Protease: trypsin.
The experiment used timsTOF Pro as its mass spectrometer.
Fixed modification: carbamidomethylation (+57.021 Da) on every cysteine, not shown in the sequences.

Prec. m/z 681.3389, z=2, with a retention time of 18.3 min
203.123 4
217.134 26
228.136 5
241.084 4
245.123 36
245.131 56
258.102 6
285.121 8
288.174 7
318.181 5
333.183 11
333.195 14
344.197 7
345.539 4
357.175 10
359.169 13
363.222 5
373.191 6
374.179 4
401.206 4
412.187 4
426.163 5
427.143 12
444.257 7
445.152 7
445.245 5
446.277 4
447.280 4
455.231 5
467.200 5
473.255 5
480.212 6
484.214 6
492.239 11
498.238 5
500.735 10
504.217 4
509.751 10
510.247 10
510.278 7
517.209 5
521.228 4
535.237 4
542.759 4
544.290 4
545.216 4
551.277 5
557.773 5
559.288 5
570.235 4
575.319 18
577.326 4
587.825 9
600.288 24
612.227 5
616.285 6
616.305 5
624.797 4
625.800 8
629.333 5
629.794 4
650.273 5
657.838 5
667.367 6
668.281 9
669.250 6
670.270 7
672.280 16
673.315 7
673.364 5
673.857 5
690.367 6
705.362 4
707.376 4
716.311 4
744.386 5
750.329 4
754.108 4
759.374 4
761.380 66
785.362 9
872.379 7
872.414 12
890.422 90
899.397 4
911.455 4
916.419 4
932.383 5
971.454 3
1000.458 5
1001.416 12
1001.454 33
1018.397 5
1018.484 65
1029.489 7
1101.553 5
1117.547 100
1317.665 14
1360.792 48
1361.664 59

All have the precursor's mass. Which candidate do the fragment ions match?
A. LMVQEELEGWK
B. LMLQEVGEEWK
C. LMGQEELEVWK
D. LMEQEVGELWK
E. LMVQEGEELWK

Answer: E
For the b and y ions, the match counts are 11 for A, 6 for B, 6 for C, 10 for D and 14 for E.

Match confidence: 99%
Assignments:
ion	m/z
y9	1117.55
y7	890.42
y6	761.38
y8	1018.48
b2	245.13
y8-17	1001.45
a2	217.13
y4	575.32
y2	333.20
y7-18	872.41
internal-VQE	357.18
y8-18^2+	500.74
y8^2+	509.75
b3	344.20
b9	1029.49
y10-17^2+	616.29
b4-17	455.23
y9^2+	559.29
internal-VQ	228.14
y8-18	1000.46
b8	916.42
y10^2+	624.80
y3	446.28
b8-17	899.40